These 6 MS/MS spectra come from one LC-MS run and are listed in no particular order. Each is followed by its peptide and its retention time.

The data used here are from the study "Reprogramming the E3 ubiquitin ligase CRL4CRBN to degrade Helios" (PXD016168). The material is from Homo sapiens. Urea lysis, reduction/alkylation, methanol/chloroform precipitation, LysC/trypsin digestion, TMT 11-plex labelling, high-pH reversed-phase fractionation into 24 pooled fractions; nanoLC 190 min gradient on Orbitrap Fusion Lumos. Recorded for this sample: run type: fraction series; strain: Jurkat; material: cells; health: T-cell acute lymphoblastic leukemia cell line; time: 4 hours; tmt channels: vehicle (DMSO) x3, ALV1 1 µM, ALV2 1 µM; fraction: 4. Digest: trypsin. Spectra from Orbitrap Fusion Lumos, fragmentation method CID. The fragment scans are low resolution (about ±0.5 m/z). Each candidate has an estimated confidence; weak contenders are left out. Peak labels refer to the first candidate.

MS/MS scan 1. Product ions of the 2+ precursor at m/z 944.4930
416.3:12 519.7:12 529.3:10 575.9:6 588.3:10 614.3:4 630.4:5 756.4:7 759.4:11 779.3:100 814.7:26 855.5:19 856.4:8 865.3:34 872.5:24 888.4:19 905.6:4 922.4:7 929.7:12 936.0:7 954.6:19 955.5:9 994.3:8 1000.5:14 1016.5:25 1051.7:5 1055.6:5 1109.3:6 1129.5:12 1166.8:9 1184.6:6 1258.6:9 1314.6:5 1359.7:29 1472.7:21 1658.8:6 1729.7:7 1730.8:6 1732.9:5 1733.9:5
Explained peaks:
1359.7	y(12)
1016.5	b(6)
872.5	y(8)
1472.7	y(13)
888.4	b(5)
855.5	y(8)-NH3
1000.5	y(9)
1129.5	y(10)
416.3	b(1)
759.4	b(4)
529.3	b(2)
1258.6	y(11)
856.4	y(8)-NH3 isotope
630.4	b(3)
1314.6	b(9)
Assignment: [+229.1629]-WITEEQPNSATNLR
Estimated probability: 99%
Retention time: 74.6 min

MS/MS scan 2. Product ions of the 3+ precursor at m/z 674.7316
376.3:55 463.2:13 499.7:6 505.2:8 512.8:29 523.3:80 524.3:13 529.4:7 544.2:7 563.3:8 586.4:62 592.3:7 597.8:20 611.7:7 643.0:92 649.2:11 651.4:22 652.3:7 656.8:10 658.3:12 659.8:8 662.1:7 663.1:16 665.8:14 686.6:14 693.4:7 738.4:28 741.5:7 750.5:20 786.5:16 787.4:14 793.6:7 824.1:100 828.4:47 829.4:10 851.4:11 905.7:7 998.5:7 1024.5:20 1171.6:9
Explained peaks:
824.1	b(13)(2+)
643.0	b(10)(2+)
523.3	y(2)
586.4	b(9)(2+)
376.3	y(1)
828.4	b(6)
512.8	b(8)(2+)
738.4	y(4)
651.4	y(3)
750.5	b(12)(2+)
1024.5	b(8)
597.8	y(8)(2+)
686.6	b(11)(2+)
463.2	b(7)(2+)
524.3	y(2) isotope
851.4	y(5)
829.4	b(6) isotope
1171.6	b(9)
505.2	y(2)-H2O
652.3	y(3) isotope
741.5	b(12)-H2O(2+)
662.1	y(9)(2+)
998.5	y(6)
544.2	b(3)
499.7	y(6)(2+)
Assignment: [+229.1629]-LNSVGQPVFLSQFK[+229.1629]
Estimated probability: 99%
Retention time: 180.9 min

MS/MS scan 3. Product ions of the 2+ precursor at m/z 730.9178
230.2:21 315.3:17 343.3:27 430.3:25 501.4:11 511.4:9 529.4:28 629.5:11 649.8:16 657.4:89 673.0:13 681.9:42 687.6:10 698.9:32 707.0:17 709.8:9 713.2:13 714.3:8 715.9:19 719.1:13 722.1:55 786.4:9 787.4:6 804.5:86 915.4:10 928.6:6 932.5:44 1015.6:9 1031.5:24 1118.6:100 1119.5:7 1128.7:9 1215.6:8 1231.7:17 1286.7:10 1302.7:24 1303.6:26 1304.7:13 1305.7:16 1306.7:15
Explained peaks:
1118.6	y(11)
657.4	b(4)
804.5	y(8)
722.1	p-H2O(2+)
932.5	y(9)
529.4	b(3)
343.3	b(1)
430.3	b(2)
1031.5	y(10)
315.3	a(1)
501.4	a(3)
629.5	a(4)
1286.7	b(11)
915.4	y(9)-NH3
511.4	b(3)-H2O
1128.7	b(9)
1015.6	b(8)
786.4	y(8)-H2O
1215.6	b(10)
1119.5	y(11) isotope
928.6	b(7)
Assignment: [+229.1629]-ISVQPSSSLSAR
Estimated probability: 99%
Retention time: 45.8 min

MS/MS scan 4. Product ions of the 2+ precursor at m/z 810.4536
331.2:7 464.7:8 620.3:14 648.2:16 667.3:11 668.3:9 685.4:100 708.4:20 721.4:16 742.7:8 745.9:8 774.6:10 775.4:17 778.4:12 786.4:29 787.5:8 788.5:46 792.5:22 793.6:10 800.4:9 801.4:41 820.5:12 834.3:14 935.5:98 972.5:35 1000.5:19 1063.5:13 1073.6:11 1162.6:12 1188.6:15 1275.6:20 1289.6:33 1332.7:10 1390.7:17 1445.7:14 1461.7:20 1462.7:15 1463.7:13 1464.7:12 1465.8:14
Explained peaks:
685.4	y(6)
935.5	b(7)
801.4	p-H2O(2+)
1289.6	y(12)
792.5	a(6)
1275.6	b(10)
1000.5	y(9)
721.4	b(5)
1188.6	y(11)
620.3	b(4)
1445.7	b(12)
1063.5	b(8)
820.5	b(6)
1162.6	b(9)
1332.7	b(11)
800.4	y(7)
331.2	b(1)
Assignment: [+229.1629]-TTGMTVDQVLGIR
Estimated probability: 99%
Retention time: 124.8 min

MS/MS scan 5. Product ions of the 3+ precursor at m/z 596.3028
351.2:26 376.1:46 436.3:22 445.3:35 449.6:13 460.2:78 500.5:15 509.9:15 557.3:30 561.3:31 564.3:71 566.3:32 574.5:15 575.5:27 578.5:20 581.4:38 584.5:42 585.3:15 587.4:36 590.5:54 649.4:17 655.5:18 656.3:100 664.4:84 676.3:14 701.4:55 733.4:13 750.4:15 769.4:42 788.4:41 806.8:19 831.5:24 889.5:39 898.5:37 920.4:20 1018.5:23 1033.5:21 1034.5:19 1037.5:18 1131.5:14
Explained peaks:
656.3	b(4)
664.4	y(11)(2+)
460.2	b(2)
564.3	y(4)
701.4	y(5)
590.5	p-H2O(3+)
769.4	b(5)
788.4	y(6)
889.5	y(7)
898.5	b(6)
445.3	y(7)(2+)
566.3	y(9)(2+)
557.3	b(3)
351.2	y(5)(2+)
1018.5	y(8)
436.3	y(3)
806.8	b(12)(2+)
655.5	y(11)-H2O(2+)
500.5	b(7)(2+)
509.9	y(8)(2+)
1131.5	y(9)
676.3	b(10)(2+)
449.6	b(6)(2+)
733.4	b(11)(2+)
Assignment: [+229.1629]-DDPVLETSHQNFR
Estimated probability: 99%
Retention time: 31.8 min

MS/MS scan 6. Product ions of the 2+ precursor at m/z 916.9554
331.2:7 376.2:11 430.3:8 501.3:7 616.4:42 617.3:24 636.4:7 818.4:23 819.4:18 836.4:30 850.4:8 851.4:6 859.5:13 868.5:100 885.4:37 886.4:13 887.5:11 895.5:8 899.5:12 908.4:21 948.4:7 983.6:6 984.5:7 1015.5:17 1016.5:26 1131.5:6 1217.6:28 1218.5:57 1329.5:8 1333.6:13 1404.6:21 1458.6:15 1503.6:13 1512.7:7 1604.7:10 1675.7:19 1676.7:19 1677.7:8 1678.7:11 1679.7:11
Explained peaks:
868.5	y(5)-H2O
616.4	b(4)
1217.6	y(8)
1016.5	b(8)-H2O
818.4	b(6)
1015.5	y(6)
886.4	y(5)
376.2	y(1)
430.3	b(2)
636.4	y(3)
331.2	b(1)
501.3	b(3)
Assignment: [+229.1629]-TVADSDESYMEK[+229.1629]
Estimated probability: 99%
Retention time: 46.9 min